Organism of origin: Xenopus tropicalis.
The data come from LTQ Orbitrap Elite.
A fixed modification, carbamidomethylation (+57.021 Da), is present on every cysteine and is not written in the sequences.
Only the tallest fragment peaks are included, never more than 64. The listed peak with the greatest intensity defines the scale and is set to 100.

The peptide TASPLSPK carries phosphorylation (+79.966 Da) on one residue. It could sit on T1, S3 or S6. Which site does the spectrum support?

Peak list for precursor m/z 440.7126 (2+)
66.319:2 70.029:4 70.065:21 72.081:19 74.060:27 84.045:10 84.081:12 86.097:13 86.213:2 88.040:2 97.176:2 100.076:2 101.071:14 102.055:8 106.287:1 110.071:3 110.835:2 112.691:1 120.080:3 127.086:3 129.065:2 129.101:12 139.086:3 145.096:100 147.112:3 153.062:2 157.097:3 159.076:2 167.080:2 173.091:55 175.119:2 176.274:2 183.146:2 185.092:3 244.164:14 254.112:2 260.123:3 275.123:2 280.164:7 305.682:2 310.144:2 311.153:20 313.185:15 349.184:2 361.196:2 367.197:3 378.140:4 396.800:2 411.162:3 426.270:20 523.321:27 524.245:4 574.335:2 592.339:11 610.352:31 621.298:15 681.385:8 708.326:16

Answer: S6 (TASPLS[+79.9663]PK). y5^2+ at 311.153, y4 at 524.245 and y5 at 621.298 will fit S6 but will not fit S3. The signal assigned to b2 at 173.091, y5^2+ at 311.153 and y6 at 708.326 is compatible with S6 and not with T1.

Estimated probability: 0.99
Identified fragments: 147.112 [y1], 244.164 [y2], 411.162 [y3], 524.245 [y4], 621.298 [y5], 311.153 [y5^2+], 708.326 [y6], 173.091 [b2], 260.123 [b3], 129.101 [y1-H2O], 313.185 [y3-H3PO4], 426.270 [y4-H3PO4], 254.112 [y4-NH3^2+], 523.321 [y5-H3PO4], 610.352 [y6-H3PO4], 305.682 [y6-H3PO4^2+], 681.385 [y7-H3PO4], 74.060 [a1], 145.096 [a2], 157.097 [internal SP-CO], 159.076 [internal AS], 167.080 [internal SP-H2O], 185.092 [internal SP], 378.140 [internal PLS[+79.9663]], 70.065 [Imm-P], 84.081 [Imm-K-NH3], 86.097 [Imm-L/I]